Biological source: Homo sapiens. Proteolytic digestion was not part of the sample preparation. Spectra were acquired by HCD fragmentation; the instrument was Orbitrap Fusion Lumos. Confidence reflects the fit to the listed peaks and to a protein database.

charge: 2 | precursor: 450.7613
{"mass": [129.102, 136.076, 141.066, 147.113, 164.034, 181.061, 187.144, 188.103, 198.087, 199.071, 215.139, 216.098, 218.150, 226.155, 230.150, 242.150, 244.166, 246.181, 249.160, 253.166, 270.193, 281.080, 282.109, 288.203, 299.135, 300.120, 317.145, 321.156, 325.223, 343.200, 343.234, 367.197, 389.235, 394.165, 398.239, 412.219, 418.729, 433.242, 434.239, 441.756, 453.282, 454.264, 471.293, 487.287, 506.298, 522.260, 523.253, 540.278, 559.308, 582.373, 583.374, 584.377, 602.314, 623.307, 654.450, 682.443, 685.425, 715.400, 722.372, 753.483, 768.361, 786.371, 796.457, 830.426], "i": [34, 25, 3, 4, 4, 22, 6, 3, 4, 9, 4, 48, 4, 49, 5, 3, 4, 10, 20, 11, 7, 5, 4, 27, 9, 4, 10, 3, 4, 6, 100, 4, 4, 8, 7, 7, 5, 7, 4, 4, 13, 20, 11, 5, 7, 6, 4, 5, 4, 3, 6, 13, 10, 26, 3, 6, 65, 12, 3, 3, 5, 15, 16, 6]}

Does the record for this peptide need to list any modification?
No, there is none to report.

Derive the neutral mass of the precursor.
A neutral mass of 899.508 Da follows from (m/z − 1.00728) × 2.

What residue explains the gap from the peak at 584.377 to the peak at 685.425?
The gap comes to 101.048. The residue that fits is threonine (T), residue mass 101.048.

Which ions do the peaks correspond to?
y2 = 246.181, y3 = 343.234, y4 = 471.293, y5 = 584.377, y6 = 685.425, b2 = 216.098, b3 = 317.145, y3-H2O = 325.223, y4-H2O = 453.282, y4-NH3 = 454.264, y7-NH3 = 796.457, y7-H2O^2 = 398.239, b2-H2O = 198.087, b2-NH3 = 199.071, b3-H2O = 299.135, b3-NH3 = 300.120, b4-H2O = 412.219, b5-H2O = 540.278, a2 = 188.103, precursor-H2O^2 = 441.756, int TI-CO = 187.144, int TI = 215.139, int PK = 226.155, int IQ = 242.150, int QTI = 343.200

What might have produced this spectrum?
  SQTIQPKV, 99%

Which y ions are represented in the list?
y2, y3, y4, y5 and y6.